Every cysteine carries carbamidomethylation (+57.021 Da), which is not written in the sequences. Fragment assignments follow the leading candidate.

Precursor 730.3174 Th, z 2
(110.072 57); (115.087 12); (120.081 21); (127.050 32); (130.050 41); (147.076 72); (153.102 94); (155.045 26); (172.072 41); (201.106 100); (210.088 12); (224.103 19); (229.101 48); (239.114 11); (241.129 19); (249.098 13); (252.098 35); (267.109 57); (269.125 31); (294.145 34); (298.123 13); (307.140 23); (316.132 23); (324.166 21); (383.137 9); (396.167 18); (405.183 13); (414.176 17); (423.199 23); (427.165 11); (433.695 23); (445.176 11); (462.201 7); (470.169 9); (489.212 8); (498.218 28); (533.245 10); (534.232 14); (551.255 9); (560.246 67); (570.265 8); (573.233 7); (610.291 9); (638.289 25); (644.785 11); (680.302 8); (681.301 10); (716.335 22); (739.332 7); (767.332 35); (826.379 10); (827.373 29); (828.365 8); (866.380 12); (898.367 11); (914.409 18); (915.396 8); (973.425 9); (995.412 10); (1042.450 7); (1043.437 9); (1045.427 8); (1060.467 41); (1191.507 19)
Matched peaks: 110.072 Imm-H, 120.081 Imm-F, 130.050 y(1)-NH3, 147.076 y(1), 155.045 b(2)-NH3, 172.072 b(2), 201.106 int. PM-CO, 229.101 int. PM, 239.114 int. HE-CO, 241.129 a(3), 249.098 int. HE-H2O, 252.098 b(3)-NH3, 267.109 int. HE, 269.125 b(3), 294.145 y(2), 298.123 int. PMS-H2O, 316.132 int. PMS, 383.137 b(4)-NH3, 396.167 int. HEF-H2O, 414.176 int. HEF, 423.199 int. GVHE, 445.176 int. PMSE, 470.169 b(5)-NH3, 560.246 y(4), 573.233 int. PMSEQ, 644.785 y(11)++, 716.335 y(6), 826.379 y(7)-H2O, 827.373 y(7)-NH3, 1042.450 y(9)-H2O, 1043.437 y(9)-NH3, 1060.467 y(9), 1191.507 y(10)
Best candidate: GNPMSEQGVHEFQ
Confidence in the match: very strong
Other candidates: n/a
Modified residues: none | Formula: C61H90N18O22S | Monoisotopic mass: 1458.6198 Da | Precursor error: +0.3 ppm | Matched intensity: 65% | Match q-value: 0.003 | Cleavage: one end was not made by the enzyme

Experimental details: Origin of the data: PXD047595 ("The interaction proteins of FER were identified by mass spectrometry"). The biological material was derived from Arabidopsis thaliana. Experimental condition: genotype: FER-GFP transgenic; treatment: FER-GFP pull-down. The proteins were cleaved with trypsin. The instrument was Q Exactive Plus, and the fragmentation method was HCD.